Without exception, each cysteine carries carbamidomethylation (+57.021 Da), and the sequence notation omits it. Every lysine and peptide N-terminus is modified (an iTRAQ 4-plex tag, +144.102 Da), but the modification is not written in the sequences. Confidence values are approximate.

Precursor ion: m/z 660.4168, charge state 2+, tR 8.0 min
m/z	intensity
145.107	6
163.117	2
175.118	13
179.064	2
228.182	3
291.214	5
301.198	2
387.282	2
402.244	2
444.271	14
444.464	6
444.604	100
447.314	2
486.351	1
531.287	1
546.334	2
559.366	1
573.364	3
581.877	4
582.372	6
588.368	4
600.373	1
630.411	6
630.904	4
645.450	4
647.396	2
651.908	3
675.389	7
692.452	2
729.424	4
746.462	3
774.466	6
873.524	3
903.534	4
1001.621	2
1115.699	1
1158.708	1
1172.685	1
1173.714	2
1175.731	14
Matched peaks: [(175.118, "y1"), (675.389, "b3"), (145.107, "intact tag"), (645.450, "y4"), (903.534, "y6"), (873.524, "b5"), (651.908, "precursor-NH3++"), (573.364, "b6++"), (647.396, "a3"), (447.314, "y2")]
Match: KEEVVKR
Assignment confidence: 99%
Elemental formula: C50[13C]9H106N15[15N]3O15
Monoisotopic mass: 1318.8298 Da
Bond coverage: 4 of 6
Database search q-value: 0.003
Measured neutral mass: 1318.819 Da
Order taken from the database: none

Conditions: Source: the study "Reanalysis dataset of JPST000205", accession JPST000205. The origin of the sample is Homo sapiens. Sample conditions: strain: HCT116; material: cells; health: colorectal cancer; itraq mix: metastatic clone (116, 117) vs non-metastatic parent clone (114, 115). Digest: trypsin. MS instrument: LTQ Orbitrap Velos.